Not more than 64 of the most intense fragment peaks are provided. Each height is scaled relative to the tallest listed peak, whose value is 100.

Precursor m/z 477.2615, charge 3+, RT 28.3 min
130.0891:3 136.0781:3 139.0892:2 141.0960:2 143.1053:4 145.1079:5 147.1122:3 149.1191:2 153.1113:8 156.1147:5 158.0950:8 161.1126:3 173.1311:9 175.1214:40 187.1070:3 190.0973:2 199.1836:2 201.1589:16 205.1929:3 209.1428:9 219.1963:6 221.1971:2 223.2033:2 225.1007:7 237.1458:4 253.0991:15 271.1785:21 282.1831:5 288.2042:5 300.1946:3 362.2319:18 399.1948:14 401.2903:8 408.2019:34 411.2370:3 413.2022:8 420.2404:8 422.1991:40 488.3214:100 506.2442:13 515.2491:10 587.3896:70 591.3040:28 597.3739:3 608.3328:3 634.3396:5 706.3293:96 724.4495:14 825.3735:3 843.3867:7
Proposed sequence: [+304.2054]-GNDDHVSIIR
Certainty: confident, 99%
Not ruled out: none found
Modified residues: an iTRAQ 8-plex tag on the N-terminus
Calculated monoisotopic mass: 1428.7628 Da
Error: -0.1 ppm
Backbone bonds with an ion: 8 of 9
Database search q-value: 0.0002
Neutral mass: 1428.763 Da
Order not fixed by the main ion series: N2-D3
Fragment assignments:
158.0950 → y1-NH3
175.1214 → y1
187.1070 → internal-VS
271.1785 → y2-NH3
282.1831 → internal-VSI-H2O
288.2042 → y2
300.1946 → internal-VSI
362.2319 → b1
401.2903 → y3
411.2370 → y7-H2O(2+)
420.2404 → y7(2+)
422.1991 → b5(2+)
488.3214 → y4
506.2442 → b7-H2O(2+)
515.2491 → b7(2+)
587.3896 → y5
591.3040 → b3
706.3293 → b4
724.4495 → y6
825.3735 → b5-H2O
843.3867 → b5

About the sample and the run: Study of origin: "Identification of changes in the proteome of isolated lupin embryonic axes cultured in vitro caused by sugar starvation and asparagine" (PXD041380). Organisms in this study: Lupinus albus and Lupinus mutabilis. Recorded for this sample: material: embryonic axes; time: 96 h in vitro culture; medium: Heller medium. The protease used was trypsin. Spectra from Q Exactive.